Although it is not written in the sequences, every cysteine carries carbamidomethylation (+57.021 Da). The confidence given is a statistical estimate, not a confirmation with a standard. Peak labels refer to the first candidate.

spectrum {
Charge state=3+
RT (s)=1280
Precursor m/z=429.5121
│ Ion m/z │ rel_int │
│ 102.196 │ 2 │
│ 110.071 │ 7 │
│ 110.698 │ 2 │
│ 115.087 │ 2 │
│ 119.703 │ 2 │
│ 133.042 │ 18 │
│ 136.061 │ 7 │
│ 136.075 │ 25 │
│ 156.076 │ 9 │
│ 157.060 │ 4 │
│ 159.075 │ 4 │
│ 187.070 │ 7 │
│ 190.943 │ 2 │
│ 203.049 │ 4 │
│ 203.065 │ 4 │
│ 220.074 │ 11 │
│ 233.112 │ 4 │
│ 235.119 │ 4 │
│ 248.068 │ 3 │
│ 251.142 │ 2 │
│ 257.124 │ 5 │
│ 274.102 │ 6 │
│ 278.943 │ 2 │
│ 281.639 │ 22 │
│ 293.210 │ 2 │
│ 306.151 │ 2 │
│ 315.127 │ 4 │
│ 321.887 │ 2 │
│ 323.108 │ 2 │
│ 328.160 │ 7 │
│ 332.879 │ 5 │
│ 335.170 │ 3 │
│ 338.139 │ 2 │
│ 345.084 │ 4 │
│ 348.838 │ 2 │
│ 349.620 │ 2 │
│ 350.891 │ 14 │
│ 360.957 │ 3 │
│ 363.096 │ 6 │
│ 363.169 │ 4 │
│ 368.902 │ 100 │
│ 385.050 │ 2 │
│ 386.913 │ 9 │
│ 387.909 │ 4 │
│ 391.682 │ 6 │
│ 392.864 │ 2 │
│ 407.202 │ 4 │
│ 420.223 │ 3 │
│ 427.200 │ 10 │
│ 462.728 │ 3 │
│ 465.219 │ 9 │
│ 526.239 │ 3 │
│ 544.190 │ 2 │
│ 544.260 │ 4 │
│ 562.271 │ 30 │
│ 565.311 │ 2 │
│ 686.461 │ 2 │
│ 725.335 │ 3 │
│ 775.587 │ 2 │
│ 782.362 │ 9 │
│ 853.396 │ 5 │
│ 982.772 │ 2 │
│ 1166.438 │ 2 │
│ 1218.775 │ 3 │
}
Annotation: {"y1 +H": 156.076, "y2 +T": 257.124, "y3 +A": 328.160, "y4 +H": 465.219, "y4 2+": 233.112, "y5 +P": 562.271, "y5 2+": 281.639, "y6 +Y": 725.335, "y6 2+": 363.169, "y7 +G": 782.362, "y7 2+": 391.682, "y8 +A": 853.396, "y8 2+": 427.200, "b2 +CS": 248.068, "b3 +D": 363.096, "y5-H2O": 544.260, "b3-H2O": 345.084, "a1": 133.042, "a2": 220.074, "internal DA-CO": 159.075, "internal DA": 187.070, "internal SD": 203.065, "internal PH": 235.119, "internal SDA": 274.102, "internal DAAG": 315.127, "internal PHAT": 407.202, "H immonium": 110.071, "Y immonium": 136.075}
Candidates, best first:
  CSDAAGYPHATH | confident
Chemical formula: C53H75N17O19S; Theoretical neutral mass: 1285.5146 Da; Precursor mass error: -0.1 ppm; Matched intensity: 53%; Bonds covered: 10 of 11; Residues whose order the peaks leave open: C1-S2

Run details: Sample species: Homo sapiens. MS/MS fragmentation: HCD.